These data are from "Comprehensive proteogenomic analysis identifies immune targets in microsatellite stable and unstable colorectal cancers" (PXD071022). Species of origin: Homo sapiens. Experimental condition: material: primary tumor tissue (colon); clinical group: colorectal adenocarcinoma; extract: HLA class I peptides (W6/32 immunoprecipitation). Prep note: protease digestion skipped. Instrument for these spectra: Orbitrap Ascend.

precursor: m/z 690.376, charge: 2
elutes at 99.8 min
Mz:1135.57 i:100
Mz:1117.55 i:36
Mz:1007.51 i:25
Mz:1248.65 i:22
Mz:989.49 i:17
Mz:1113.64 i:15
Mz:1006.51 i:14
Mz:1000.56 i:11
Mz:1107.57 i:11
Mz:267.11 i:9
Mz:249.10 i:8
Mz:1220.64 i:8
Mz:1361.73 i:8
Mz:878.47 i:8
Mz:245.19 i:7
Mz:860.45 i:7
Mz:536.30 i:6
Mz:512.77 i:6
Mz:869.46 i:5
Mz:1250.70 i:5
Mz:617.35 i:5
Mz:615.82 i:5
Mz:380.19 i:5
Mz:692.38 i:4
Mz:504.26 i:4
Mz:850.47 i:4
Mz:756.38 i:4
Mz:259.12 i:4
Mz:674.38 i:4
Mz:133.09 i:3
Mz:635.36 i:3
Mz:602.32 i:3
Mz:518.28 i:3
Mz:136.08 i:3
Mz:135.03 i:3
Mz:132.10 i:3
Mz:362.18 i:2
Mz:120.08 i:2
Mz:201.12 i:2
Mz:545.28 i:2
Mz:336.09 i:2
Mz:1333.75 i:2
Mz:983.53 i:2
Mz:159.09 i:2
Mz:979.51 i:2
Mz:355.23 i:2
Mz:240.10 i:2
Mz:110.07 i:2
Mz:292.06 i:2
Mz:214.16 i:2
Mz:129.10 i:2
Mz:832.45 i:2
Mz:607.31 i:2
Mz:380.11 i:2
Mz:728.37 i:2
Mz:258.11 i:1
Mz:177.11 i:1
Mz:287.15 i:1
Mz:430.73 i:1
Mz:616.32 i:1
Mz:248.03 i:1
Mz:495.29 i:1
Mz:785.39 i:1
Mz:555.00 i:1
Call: EHIRVGWEQLL, confident
Mods: none | Molecular formula: C63H98N18O17 | Calculated mass: 1378.7357 Da | Explained intensity: 79% | Bonds covered: 10 of 10
Annotated peaks:
110.07,immonium H
132.10,y1
159.09,immonium W
240.10,int. EQ-H2O
245.19,y2
249.10,b2-H2O
258.11,int. EQ
267.11,b2
355.23,y3-H2O
362.18,b3-H2O
380.19,b3
430.73,b7-H2O++
504.26,b8++
518.28,b4-H2O
536.30,b4
615.82,b10-H2O++
616.32,b10-NH3++
617.35,b5-H2O
635.36,b5
674.38,b6-H2O
692.38,b6
850.47,a7
860.45,b7-H2O
878.47,b7
979.51,a8
983.53,y8-NH3
989.49,b8-H2O
1000.56,y8
1007.51,b8
1107.57,a9
1113.64,y9
1117.55,b9-H2O
1135.57,b9
1248.65,b10
1250.70,y10